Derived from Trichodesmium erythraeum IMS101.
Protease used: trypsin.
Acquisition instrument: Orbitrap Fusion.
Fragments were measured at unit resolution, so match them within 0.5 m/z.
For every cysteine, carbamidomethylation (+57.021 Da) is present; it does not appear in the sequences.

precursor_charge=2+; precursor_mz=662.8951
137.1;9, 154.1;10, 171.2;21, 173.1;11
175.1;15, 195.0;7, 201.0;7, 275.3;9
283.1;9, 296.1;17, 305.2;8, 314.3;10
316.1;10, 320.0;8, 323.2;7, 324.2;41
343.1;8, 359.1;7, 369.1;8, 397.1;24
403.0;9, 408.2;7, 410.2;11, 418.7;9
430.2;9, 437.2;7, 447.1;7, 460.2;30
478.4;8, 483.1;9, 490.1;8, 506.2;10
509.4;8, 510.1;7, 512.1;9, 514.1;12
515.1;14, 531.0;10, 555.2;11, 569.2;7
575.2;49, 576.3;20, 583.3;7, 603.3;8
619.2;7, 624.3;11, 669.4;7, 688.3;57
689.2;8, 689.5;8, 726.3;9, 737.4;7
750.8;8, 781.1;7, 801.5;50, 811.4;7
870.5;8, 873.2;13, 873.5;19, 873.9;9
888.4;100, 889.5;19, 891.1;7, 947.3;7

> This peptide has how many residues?
The peptide is 12 residues long.

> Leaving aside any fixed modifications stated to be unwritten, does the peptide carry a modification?
The answer is yes: cyclisation to pyroglutamate on the N-terminus.

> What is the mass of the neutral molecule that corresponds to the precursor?
With 1.00728 as the proton mass, (m/z − 1.00728) × 2 = 1323.776 Da.

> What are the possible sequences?
[Gln->pyro-Glu]-QVLLSLIDTAIR
Est. probability: 0.99
Other contenders: -

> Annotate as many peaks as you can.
{"y1": 175.1, "a3": 296.1, "b3": 324.2, "y3": 359.1, "b4": 437.2, "y4": 460.2, "b5-H2O": 506.2, "y5": 575.2, "y5 M+1": 576.3, "y6": 688.3, "y6 M+1": 689.2, "y7": 801.5, "y8-H2O": 870.5, "y8": 888.4, "y8 M+1": 889.5}

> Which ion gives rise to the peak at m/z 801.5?
Ion: y7. m/z: 801.5. Corresponds to the last 7 residues (LIDTAIR), charge 1+.

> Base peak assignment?
The peak at m/z 888.4 belongs to y8, i.e. the last 8 residues (SLIDTAIR), charge 1+.

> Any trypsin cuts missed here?
No.